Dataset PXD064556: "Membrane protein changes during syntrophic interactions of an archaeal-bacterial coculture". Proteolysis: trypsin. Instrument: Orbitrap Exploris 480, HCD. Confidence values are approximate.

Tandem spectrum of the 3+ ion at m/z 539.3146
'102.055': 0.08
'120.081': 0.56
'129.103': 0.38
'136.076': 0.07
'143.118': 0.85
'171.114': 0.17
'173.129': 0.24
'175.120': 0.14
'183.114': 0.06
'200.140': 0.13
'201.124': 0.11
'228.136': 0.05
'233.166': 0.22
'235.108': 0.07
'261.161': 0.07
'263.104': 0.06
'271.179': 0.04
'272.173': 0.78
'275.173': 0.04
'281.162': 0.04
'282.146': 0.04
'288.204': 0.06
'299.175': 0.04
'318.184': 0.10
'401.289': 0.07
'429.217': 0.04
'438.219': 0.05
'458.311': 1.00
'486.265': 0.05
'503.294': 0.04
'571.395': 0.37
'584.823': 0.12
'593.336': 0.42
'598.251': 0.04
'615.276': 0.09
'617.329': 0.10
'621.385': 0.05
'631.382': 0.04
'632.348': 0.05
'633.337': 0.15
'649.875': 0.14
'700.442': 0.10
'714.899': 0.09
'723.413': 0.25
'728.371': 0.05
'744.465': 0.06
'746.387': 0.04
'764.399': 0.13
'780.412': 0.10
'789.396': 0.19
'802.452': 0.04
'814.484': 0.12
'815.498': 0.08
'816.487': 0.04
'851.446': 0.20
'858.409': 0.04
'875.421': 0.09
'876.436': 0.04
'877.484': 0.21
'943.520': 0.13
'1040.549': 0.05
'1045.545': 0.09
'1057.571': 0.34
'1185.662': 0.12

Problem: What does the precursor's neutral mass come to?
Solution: By the relation M = (m/z − 1.00728) × 3, M is 1614.922 Da.

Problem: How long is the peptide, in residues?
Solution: The peptide has 14 residues.

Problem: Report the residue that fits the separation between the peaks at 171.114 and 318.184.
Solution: Delta = 147.070; match: phenylalanine (F) (residue mass 147.068).

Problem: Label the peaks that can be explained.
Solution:
mz,ion
175.12,y1+
288.20,y2+
401.29,y3+
458.31,y4+
571.40,y5+
700.44,y6+
814.48,y7+
943.52,y8+
1057.57,y9+
1185.66,y10+
593.34,y10++
649.88,y11++
723.41,y12++
171.11,b2+
318.18,b3+
802.45,b7+
1045.55,b9+
271.18,y2-NH3+
1040.55,y9-NH3+
584.82,y10-NH3++
714.90,y12-NH3++
143.12,a2+
233.17,int. IF-CO
261.16,int. IF
102.06,immonium E
120.08,immonium F

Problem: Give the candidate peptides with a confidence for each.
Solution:
#1 GIFIKNENEIGLLR - 99%
Apparently also in the isolation window: QVAFFVDPR [z=2] - b2+ 228.14, y2+ 272.17, b3+ 299.18, y5+ 633.34, y6+ 780.41, y7+ 851.45